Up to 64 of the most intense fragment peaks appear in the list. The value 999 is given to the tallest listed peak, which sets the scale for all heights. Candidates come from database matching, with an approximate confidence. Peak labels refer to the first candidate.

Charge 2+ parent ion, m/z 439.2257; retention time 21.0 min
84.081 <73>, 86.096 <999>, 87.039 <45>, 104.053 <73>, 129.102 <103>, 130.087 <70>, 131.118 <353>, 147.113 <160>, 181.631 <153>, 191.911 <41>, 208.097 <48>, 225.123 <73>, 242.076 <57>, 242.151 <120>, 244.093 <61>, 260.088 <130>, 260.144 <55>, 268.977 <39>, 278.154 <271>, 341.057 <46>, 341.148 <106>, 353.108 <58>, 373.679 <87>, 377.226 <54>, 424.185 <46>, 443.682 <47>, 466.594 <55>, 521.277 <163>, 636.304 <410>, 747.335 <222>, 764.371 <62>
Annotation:
y1: 147.11
y2: 278.15
y3: 377.23
y5: 521.28
y6: 636.30
b2: 242.15
y1-H2O: 129.10
y1-NH3: 130.09
y2-H2O: 260.14
y7-NH3: 747.34
y7-H2O 2+: 373.68
b2-NH3: 225.12
internal DGS-H2O: 242.08
internal QD: 244.09
internal DGS: 260.09
imm. K-NH3: 84.08
imm. L/I: 86.10
imm. M: 104.05
Likeliest peptide: LQDGSVMK
Posterior probability: 99%
Not ruled out: none
Modified residues: none; Theoretical neutral mass: 876.4375 Da; Matched intensity: 74%; Cleavages seen: 5 of 7; Residues the ladder does not order: L1-Q2, G4-S5

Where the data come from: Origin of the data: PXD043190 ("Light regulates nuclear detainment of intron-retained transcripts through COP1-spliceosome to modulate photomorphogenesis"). The biological source of the sample is Arabidopsis thaliana. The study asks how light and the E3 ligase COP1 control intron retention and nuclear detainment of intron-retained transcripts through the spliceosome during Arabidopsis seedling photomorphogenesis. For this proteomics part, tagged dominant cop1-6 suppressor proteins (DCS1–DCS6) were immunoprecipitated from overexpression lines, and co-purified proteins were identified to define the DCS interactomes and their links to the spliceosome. Sample details: genotype: DCS1 overexpression (YFP tag); treatment: immunoprecipitation bait DCS1 (YFP tag). Proteolysis was carried out with trypsin. Spectra were recorded on Orbitrap Fusion using HCD fragmentation.